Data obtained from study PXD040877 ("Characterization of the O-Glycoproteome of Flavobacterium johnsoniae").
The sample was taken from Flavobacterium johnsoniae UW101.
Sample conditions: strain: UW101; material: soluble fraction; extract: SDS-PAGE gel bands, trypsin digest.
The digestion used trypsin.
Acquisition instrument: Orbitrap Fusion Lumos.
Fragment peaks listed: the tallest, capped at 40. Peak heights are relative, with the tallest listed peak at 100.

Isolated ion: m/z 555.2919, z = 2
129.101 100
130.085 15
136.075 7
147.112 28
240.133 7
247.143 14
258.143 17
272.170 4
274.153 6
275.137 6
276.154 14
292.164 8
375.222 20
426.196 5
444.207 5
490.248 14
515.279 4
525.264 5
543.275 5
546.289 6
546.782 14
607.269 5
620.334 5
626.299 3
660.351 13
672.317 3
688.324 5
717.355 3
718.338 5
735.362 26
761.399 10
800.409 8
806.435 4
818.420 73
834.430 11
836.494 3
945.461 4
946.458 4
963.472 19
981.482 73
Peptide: KYGTGIDVEK
Reliability: near certain
Precursor mass error: -6.5 ppm
Residues the ladder does not order: G5-I6
Peak labels: 129.101 (y1-H2O), 981.482 (y9), 818.420 (y8), 147.112 (y1), 735.362 (b7), 375.222 (y3), 963.472 (b9), 258.143 (y2-H2O), 130.085 (y1-NH3), 276.154 (y2), 546.782 (precursor-NH3++), 490.248 (y4), 660.351 (y6), 834.430 (b8), 761.399 (y7), 292.164 (b2), 800.409 (y8-H2O), 136.075 (immonium Y), 275.137 (b2-NH3), 546.289 (precursor-H2O++), 274.153 (b2-H2O), 718.338 (b7-NH3), 620.334 (b6), 806.435 (a8), 946.458 (b9-H2O M+1), 945.461 (b9-H2O), 717.355 (b7-H2O)